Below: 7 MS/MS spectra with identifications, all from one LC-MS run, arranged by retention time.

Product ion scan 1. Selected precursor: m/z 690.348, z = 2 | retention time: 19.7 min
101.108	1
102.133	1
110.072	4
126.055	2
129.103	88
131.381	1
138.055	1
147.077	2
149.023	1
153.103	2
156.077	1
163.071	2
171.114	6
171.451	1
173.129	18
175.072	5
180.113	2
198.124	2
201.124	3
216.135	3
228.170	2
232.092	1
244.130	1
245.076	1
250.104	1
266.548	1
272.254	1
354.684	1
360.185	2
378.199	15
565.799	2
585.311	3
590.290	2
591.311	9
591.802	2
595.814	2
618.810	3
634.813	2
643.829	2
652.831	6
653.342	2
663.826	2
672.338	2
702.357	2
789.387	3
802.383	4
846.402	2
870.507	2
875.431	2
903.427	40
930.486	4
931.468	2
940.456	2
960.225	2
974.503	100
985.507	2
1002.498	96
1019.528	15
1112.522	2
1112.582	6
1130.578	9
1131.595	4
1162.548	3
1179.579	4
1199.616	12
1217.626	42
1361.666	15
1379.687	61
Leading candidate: SIGGRGSSSGGVKSSG (confident)
Organism: Homo sapiens; Stretches of unproven order: S1-I2, G3-S8
Annotated peaks: 163.071 = y2, 250.104 = y3, 378.199 = y4, 591.311 = y7, 1179.579 = y14, 590.290 = y14^2+, 201.124 = b2, 702.357 = b8, 789.387 = b9, 846.402 = b10, 903.427 = b11, 1002.498 = b12, 565.799 = b13^2+, 1217.626 = b14, 652.831 = b15^2+, 232.092 = y3-18, 360.185 = y4-18, 1162.548 = y14-17, 1112.582 = b13-18, 1199.616 = b14-18, 643.829 = b15-18^2+, 173.129 = a2, 875.431 = a11, 974.503 = a12, 1379.687 = prec, 147.077 = internal SS-28, 171.114 = internal IG, 175.072 = internal SS, 198.124 = internal KS-18, 216.135 = internal KS, 228.170 = internal VK, 101.108 = K immonium

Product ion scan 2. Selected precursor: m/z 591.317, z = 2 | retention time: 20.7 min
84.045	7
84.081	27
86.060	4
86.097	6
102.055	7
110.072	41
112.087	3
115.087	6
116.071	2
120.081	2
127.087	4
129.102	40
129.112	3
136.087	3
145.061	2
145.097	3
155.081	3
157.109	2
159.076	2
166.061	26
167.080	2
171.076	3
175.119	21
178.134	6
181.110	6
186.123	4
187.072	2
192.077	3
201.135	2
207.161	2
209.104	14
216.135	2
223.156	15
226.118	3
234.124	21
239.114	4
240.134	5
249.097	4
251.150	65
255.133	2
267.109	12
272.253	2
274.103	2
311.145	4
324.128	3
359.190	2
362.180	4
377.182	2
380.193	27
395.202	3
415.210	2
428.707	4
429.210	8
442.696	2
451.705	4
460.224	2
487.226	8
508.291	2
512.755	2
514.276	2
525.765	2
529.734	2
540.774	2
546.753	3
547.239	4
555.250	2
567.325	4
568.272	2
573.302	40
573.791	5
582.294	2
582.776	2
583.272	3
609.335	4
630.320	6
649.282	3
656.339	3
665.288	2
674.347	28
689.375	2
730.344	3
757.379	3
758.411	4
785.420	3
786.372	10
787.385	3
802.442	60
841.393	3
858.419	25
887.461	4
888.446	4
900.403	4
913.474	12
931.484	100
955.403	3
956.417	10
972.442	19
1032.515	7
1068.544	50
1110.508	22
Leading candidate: LHEKTPVSDR (confident)
Organism: Homo sapiens; Stretches of unproven order: P6-V7, S8-D9
Annotated peaks: 175.119 = y1, 377.182 = y3, 573.302 = y5, 674.347 = y6, 802.442 = y7, 931.484 = y8, 1068.544 = y9, 251.150 = b2, 380.193 = b3, 508.291 = b4, 609.335 = b5, 157.109 = y1-18, 656.339 = y6-18, 785.420 = y7-17, 913.474 = y8-18, 525.765 = y9-18^2+, 362.180 = b3-18, 223.156 = a2, 239.114 = internal HE-28, 249.097 = internal HE-18, 267.109 = internal HE, 359.190 = internal EKT, 395.202 = internal HEK, 84.045 = E-18 immonium, 84.081 = K-17 immonium, 86.097 = L/I immonium, 102.055 = E immonium, 110.072 = H immonium, 112.087 = R-17 immonium, 129.112 = R immonium

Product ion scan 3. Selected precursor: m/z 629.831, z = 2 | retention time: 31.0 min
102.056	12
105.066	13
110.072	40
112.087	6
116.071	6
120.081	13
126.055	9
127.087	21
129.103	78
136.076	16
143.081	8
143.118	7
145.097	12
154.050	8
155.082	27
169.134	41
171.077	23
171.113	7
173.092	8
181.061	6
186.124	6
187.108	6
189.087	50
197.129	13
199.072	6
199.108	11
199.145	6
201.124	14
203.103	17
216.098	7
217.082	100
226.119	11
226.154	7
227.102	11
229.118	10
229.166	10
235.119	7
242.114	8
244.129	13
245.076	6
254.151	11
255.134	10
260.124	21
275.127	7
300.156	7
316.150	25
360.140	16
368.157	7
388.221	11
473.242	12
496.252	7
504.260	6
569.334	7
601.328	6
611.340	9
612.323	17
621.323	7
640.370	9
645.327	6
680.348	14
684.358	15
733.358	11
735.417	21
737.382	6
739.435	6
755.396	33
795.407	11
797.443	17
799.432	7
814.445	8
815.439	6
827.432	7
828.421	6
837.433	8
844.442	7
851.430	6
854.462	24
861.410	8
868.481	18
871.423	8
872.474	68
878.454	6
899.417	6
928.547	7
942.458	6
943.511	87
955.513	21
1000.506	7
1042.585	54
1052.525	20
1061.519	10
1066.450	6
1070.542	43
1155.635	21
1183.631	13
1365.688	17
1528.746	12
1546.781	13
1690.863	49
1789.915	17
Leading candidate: SEVAHRFKDLG (confident)
Organism: Homo sapiens; Stretches of unproven order: S1-E2, F7-K8
Annotated peaks: 735.417 = y6, 872.474 = y7, 943.511 = y8, 1042.585 = y9, 217.082 = b2, 316.150 = b3, 680.348 = b6, 955.513 = b8, 1070.542 = b9, 1183.631 = b10, 171.113 = y2-18, 854.462 = y7-18, 199.072 = b2-18, 1052.525 = b9-18, 189.087 = a2, 1155.635 = a10, 621.323 = prec-17^2+, 300.156 = internal EVA, 569.334 = internal HRFK, 102.056 = E immonium, 110.072 = H immonium, 112.087 = R-17 immonium, 120.081 = F immonium

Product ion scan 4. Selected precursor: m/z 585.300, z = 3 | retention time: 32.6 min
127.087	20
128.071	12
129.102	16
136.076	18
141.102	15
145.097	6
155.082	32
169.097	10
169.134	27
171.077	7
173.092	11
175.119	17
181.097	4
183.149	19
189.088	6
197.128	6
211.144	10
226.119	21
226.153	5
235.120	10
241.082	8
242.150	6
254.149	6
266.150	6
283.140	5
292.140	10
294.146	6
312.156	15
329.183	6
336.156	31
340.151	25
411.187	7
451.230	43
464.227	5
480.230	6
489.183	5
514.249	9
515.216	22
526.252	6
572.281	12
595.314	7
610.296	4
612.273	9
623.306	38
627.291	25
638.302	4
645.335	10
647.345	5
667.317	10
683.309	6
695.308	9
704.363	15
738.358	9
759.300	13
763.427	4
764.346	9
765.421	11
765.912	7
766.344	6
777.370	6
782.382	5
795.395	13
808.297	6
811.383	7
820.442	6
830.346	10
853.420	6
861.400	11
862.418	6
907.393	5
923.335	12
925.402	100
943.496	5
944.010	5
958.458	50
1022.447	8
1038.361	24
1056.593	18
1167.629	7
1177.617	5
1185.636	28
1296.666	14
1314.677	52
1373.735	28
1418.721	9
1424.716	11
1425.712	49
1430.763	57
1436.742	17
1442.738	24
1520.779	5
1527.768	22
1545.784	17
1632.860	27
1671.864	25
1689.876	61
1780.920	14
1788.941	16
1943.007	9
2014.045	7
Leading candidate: [Gln->pyro-Glu]-QSLQEETVRKGPAGDR (probable)
Organism: Homo sapiens; Stretches of unproven order: Q1-L3, T7-K10, G11-A13, G14-D15
Annotated peaks: 175.119 = y1, 572.281 = y6, 1056.593 = y10, 1185.636 = y11, 1314.677 = y12, 1442.738 = y13, 312.156 = b3, 704.363 = b13^2+, 1167.629 = y11-18, 1296.666 = y12-18, 1424.716 = y13-18, 1425.712 = y13-17, 294.146 = b3-18, 171.077 = a2

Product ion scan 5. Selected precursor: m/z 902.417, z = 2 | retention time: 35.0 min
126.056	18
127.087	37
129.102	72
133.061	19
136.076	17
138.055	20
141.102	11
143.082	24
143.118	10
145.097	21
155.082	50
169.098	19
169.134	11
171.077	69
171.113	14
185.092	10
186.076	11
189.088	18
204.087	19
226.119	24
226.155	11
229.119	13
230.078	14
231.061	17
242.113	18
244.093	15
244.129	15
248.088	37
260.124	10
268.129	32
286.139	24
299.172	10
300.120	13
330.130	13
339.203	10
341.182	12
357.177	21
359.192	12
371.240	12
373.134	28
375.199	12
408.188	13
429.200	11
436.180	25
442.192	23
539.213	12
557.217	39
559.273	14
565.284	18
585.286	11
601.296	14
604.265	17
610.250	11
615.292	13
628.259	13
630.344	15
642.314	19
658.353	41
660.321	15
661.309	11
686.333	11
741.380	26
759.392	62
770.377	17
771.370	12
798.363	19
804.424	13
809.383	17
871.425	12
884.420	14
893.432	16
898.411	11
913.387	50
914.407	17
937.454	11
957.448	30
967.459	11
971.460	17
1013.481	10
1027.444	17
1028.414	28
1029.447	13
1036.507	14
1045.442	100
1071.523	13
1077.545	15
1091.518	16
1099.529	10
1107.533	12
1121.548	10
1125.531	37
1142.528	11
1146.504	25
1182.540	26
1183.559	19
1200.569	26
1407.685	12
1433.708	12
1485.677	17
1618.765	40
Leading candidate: TKEAEVTPGTGEDAGLDN (probable)
Organism: Homo sapiens; Stretches of unproven order: T1-E3, A4-E5, P8-G11, D13-L16
Annotated peaks: 133.061 = y1, 248.088 = y2, 604.265 = y6, 1045.442 = y11, 1146.504 = y12, 359.192 = b3, 559.273 = b5, 658.353 = b6, 759.392 = b7, 1071.523 = b11, 1200.569 = b12, 230.078 = y2-18, 231.061 = y2-17, 1027.444 = y11-18, 1028.414 = y11-17, 341.182 = b3-18, 741.380 = b7-18, 1182.540 = b12-18, 1183.559 = b12-17, 770.377 = b16-17^2+, 630.344 = a6, 244.093 = internal DAG, 286.139 = internal GLD, 330.130 = internal EAE, 357.177 = internal TPGT, 373.134 = internal GEDA, 429.200 = internal EAEV, 442.192 = internal PGTGE, 557.217 = internal PGTGED

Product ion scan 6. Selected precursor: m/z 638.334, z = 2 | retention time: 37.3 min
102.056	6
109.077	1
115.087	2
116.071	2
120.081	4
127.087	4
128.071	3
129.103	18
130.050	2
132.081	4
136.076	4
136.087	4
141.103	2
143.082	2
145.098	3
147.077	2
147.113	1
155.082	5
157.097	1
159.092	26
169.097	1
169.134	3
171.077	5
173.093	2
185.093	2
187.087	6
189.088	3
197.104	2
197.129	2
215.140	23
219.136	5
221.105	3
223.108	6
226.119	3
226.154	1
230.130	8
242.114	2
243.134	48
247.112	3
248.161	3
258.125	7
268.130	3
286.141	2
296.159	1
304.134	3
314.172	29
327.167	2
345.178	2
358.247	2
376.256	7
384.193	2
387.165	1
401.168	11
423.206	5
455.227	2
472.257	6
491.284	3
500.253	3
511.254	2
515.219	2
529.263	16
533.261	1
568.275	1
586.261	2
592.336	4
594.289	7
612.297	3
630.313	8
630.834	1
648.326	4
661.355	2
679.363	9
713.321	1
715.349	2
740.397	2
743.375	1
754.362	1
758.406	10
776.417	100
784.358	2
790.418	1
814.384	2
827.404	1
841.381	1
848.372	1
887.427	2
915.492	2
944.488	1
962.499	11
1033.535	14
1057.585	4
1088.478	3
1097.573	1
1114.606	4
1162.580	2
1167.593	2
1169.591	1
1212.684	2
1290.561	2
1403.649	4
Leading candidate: LEAWPSTDKTK (confident)
Organism: Homo sapiens; Stretches of unproven order: none
Annotated peaks: 147.113 = y1, 248.161 = y2, 376.256 = y3, 491.284 = y4, 592.336 = y5, 679.363 = y6, 776.417 = y7, 962.499 = y8, 1033.535 = y9, 1162.580 = y10, 243.134 = b2, 314.172 = b3, 500.253 = b4, 129.103 = y1-18, 358.247 = y3-18, 661.355 = y6-18, 758.406 = y7-18, 944.488 = y8-18, 296.159 = b3-18, 215.140 = a2, 472.257 = a4, 157.097 = internal PS-28, 171.077 = internal ST-18, 185.093 = internal PS, 189.088 = internal ST, 230.130 = internal AW-28, 258.125 = internal AW, 268.130 = internal PST-18, 286.141 = internal PST, 327.167 = internal TDK-18, 345.178 = internal TDK, 387.165 = internal EAW, 401.168 = internal PSTD, 529.263 = internal PSTDK, 630.313 = internal PSTDKT, 102.056 = E immonium, 159.092 = W immonium

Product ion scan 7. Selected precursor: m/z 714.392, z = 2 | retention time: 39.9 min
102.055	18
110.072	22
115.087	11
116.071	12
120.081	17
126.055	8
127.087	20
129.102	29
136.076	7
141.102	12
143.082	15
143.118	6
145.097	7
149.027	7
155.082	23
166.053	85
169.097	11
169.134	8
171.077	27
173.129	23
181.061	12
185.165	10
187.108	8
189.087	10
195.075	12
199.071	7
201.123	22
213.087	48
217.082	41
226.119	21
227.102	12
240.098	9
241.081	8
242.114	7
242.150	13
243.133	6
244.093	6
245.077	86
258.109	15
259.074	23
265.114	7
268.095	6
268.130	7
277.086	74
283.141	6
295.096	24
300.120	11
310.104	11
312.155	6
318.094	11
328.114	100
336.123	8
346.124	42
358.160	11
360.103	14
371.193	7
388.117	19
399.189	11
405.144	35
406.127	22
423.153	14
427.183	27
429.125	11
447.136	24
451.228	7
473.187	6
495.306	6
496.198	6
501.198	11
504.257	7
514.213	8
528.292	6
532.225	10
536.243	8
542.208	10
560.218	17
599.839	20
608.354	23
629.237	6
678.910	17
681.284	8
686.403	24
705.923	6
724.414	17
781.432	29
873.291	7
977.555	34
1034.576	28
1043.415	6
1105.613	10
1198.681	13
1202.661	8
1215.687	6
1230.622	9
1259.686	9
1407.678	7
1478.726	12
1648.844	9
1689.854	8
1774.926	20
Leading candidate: PAGPAGPVGPVGARGPA (probable)
Organism: Homo sapiens; Stretches of unproven order: P1-A2, P7-V8, P10-V11, G12-G15, P16-A17
Annotated peaks: 187.108 = y2, 528.292 = y6, 724.414 = y8, 781.432 = y9, 977.555 = y11, 1034.576 = y12, 1105.613 = y13, 1202.661 = y14, 1259.686 = y15, 169.097 = b2, 226.119 = b3, 451.228 = b6, 141.102 = a2

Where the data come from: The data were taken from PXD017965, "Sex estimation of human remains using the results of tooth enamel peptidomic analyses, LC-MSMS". Taxon: Homo sapiens. The study tests whether LC-MS/MS peptidomics of tooth enamel can estimate the sex of human remains by detecting X- and Y-chromosome amelogenin peptides. Teeth from 23 individuals of different archaeological age, preservation state and tooth generation (deciduous and permanent) were acid-etched and analysed. Two teeth were etched three times in succession; the others were etched once. Conditions of this sample: material: tooth enamel (archaeological remains). Enzyme field: none; sample not digested. For these measurements the instrument was Q Exactive.